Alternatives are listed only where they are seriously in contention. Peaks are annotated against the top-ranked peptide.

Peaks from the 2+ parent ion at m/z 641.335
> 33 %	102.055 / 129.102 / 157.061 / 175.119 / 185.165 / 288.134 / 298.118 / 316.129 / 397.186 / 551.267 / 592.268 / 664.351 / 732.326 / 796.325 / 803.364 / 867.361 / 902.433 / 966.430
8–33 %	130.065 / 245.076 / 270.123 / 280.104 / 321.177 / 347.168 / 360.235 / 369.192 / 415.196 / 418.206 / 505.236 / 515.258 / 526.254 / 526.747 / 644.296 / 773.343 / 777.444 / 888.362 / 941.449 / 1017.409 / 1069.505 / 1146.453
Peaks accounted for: y1+ = 175.119, y3+ = 360.235, y8+ = 941.449, y9+ = 1069.505, y9-H2O++ = 526.254, y9-NH3++ = 526.747, a2+ = 185.165
Peptide call: LVQFDTSMKGR
Confidence: fairly high, 90%
PTMs: none
Bond coverage: 4 of 10
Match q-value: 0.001
Source protein: Mitochondrial amidoxime reducing component 2 (Mtarc2, Q922Q1)
Position in protein: 179-189
Species: Mus musculus
Observed mass: 1280.655 Da
Order not shown by the fragments: L1-V2, F4-M8, K9-G10

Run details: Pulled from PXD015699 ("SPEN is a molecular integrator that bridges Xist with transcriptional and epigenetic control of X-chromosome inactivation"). Species: Mus musculus. Cleavage enzyme: trypsin. Spectra from Q Exactive HF-X, fragmentation method HCD.